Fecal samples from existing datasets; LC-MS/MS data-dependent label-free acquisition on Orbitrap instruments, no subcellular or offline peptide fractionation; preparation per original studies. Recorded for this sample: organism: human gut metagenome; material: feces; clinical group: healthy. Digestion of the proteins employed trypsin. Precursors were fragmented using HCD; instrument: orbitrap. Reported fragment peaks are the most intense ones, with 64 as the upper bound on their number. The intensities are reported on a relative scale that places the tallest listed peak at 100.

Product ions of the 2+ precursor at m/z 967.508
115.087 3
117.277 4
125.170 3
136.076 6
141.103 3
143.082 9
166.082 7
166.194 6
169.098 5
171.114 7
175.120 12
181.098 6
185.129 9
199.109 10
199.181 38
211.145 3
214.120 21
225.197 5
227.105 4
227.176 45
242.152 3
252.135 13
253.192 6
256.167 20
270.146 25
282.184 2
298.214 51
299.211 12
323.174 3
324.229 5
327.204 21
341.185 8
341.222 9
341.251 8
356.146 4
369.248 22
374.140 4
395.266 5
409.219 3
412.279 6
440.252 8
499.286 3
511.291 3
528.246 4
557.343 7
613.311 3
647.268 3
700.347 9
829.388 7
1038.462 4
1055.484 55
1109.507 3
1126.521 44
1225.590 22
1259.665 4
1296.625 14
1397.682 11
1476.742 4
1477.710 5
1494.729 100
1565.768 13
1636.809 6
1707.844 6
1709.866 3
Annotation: 115.087 = int AA-CO, 136.076 = imm Y, 141.103 = int AP-CO, 143.082 = int AA, 169.098 = int AP, 171.114 = int AV, 175.120 = y1, 181.098 = int PT-H2O, 185.129 = int IA, 199.109 = int PT, 199.181 = a2, 214.120 = int AAA, 227.105 = int PE, 227.176 = b2, 242.152 = int AVA, 252.135 = int APT-H2O, 256.167 = int IAA, 270.146 = int APT, 298.214 = b3, 327.204 = int IAAA, 341.185 = int AAPT, 356.146 = int PEE, 369.248 = b4, 409.219 = y3, 440.252 = int PTAVA, 528.246 = y9²⁺, 613.311 = y5, 647.268 = int PEESGF, 700.347 = y6, 829.388 = y7, 1038.462 = y9-NH3, 1055.484 = y9, 1126.521 = y10, 1225.590 = y11, 1296.625 = y12, 1397.682 = y13, 1477.710 = y14-NH3, 1494.729 = y14, 1565.768 = y15, 1636.809 = y16, 1707.844 = y17
Proposed sequence: LIAAAPTAVAPEESGFYAR
Estimated probability: 99%
Next best: nothing close
Modified residues: none | Formula: C88H136N22O27 | Monoisotopic mass: 1932.9945 Da | Matched intensity: 85% | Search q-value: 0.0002 | Observed mass: 1933.001 Da | Order not shown by the fragments: P11-E12, G15-F16, Y17-A18